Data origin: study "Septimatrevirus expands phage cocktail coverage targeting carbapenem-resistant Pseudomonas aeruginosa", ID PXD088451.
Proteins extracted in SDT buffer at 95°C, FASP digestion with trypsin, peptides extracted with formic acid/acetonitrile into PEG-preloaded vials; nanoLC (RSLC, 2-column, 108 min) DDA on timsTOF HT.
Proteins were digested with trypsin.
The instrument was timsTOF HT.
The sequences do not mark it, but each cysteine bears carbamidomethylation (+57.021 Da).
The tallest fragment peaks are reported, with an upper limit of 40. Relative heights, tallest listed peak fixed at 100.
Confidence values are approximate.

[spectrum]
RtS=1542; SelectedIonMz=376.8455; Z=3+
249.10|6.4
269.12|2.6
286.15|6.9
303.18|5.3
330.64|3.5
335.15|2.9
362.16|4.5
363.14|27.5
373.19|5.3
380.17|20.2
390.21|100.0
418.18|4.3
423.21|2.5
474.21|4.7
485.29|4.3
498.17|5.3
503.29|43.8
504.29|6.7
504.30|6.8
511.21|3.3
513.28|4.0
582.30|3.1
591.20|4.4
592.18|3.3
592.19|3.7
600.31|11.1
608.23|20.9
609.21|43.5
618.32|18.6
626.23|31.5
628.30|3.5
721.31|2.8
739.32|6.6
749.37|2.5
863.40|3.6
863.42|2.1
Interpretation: QHNMDLSQR
Reliability: almost certain
Elemental formula: C44H73N17O16S; Calculated mass: 1127.5142 Da; Precursor mass error: +0.4 ppm; Neutral mass: 1127.515 Da
Peak identities:
390.21 y3+
503.29 y4+
609.21 b5-NH3+
626.23 b5+
363.14 b3-NH3+
608.23 b5-H2O+
380.17 b3+
618.32 y5+
600.31 y5-H2O+
286.15 y2-NH3+
739.32 b6+
249.10 b2-NH3+
303.18 y2+
373.19 y3-NH3+
362.16 b3-H2O+
485.29 y4-H2O+
863.40 y7+
511.21 b4+
721.31 b6-H2O+
423.21 y7-H2O++
749.37 y6+